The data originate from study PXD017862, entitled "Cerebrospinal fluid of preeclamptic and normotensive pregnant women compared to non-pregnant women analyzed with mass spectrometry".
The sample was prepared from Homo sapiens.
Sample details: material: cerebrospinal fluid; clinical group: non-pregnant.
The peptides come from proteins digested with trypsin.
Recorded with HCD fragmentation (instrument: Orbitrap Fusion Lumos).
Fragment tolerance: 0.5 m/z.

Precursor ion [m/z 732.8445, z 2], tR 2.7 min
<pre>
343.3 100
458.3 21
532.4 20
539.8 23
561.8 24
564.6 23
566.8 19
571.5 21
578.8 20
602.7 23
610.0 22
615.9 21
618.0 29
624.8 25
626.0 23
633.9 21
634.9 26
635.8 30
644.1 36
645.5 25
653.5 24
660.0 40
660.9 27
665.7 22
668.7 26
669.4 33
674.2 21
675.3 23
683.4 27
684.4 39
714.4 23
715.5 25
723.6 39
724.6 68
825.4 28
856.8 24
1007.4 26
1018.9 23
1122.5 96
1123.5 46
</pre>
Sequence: KC[Carbamidomethyl]QC[Carbamidomethyl]HGHVDPVK
Chance of being right: 99%
Calculated mass: 1463.6762 Da | Error: -1.2 ppm | Share of listed intensity explained: 34% | Bonds covered: 3 of 11 | Organism: Homo sapiens | Neutral mass: 1463.674 Da | Residues whose order the peaks leave open: K1-H5, G6-V8, P10-K12
Assigned peaks: 343.3 y3 +PVK | 458.3 y4 +D | 714.4 b5 | 1007.4 b8 +GHV | 1122.5 b9 +D | 561.8 b9²⁺ | 660.0 b11²⁺ or y11-H2O²⁺ | 723.6 prec-H2O²⁺ | 1123.5 b9 iso1